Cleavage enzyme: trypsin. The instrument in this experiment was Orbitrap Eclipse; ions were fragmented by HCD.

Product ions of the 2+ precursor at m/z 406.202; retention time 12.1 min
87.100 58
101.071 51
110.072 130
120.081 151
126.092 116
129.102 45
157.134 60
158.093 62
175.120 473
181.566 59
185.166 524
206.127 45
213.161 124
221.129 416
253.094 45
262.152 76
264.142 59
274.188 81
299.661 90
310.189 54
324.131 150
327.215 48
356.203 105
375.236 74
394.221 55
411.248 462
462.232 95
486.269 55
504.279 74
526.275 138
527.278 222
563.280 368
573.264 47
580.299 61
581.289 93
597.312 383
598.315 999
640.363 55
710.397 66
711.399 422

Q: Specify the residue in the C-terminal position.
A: Arginine, R.

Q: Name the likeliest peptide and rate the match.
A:
* TFTGTER (prob. 95%)

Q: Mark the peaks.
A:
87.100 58 ?
101.071 51 ?
110.072 130 ?
120.081 151 immonium F
126.092 116 ?
129.102 45 ?
157.134 60 ?
158.093 62 y1-NH3
175.120 473 y1
181.566 59 ?
185.166 524 ?
206.127 45 ?
213.161 124 ?
221.129 416 a2
253.094 45 ?
262.152 76 ?
264.142 59 ?
274.188 81 ?
299.661 90 ?
310.189 54 ?
324.131 150 ?
327.215 48 ?
356.203 105 ?
375.236 74 ?
394.221 55 ?
411.248 462 ?
462.232 95 y4
486.269 55 ?
504.279 74 ?
526.275 138 ?
527.278 222 ?
563.280 368 y5
573.264 47 ?
580.299 61 ?
581.289 93 ?
597.312 383 ?
598.315 999 ?
640.363 55 ?
710.397 66 ?
711.399 422 ?
Probable co-eluting peptide: VLADHVR (2+), giving b2 213.161, y2 274.188, y3 411.248, y4 526.275, y5 597.312, y6 710.397